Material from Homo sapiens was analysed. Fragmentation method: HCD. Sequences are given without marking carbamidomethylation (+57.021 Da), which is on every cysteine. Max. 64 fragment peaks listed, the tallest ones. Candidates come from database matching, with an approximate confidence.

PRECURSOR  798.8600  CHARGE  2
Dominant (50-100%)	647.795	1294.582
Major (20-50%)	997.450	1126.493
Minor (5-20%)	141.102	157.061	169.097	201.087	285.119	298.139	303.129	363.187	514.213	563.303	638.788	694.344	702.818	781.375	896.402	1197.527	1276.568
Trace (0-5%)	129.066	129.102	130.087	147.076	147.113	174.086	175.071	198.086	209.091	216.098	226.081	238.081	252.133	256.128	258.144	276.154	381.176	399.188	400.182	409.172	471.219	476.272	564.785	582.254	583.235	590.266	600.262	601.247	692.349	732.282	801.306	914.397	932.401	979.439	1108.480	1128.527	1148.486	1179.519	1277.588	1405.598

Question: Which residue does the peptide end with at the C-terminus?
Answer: Residue: lysine (K).

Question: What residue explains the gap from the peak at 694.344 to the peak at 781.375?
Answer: It works out to 87.031, which fits serine (S) (residue mass 87.032).

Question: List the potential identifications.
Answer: SSQPAETDSMSLSEK
Conf.: high, 99%

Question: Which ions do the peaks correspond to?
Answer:
147.113: y1
276.154: y2
363.187: y3
476.272: y4
563.303: y5
694.344: y6
781.375: y7
896.402: y8
997.450: y9
1126.493: y10
1197.527: y11
1294.582: y12
647.795: y12^2
175.071: b2
303.129: b3
400.182: b4
471.219: b5
600.262: b6
129.102: y1-H2O
130.087: y1-NH3
258.144: y2-H2O
979.439: y9-H2O
1108.480: y10-H2O
1179.519: y11-H2O
590.266: y11-H2O^2
1276.568: y12-H2O
638.788: y12-H2O^2
702.818: y13-H2O^2
157.061: b2-H2O
285.119: b3-H2O
582.254: b6-H2O
583.235: b6-NH3
147.076: a2
141.102: internal-PA-CO
169.097: internal-PA
198.086: internal-SQ-H2O
201.087: internal-AE
216.098: internal-SQ
298.139: internal-PAE
399.188: internal-PAET
514.213: internal-PAETD
601.247: internal-PAETDS

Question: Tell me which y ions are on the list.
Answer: y1, y2, y3, y4, y5, y6, y7, y8, y9, y10, y11 and y12.

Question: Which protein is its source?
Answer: Zinc finger C3HC-type protein 1 (ZC3HC1, Q86WB0), residues 471 to 485.

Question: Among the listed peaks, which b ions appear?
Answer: b2, b3, b4, b5 and b6.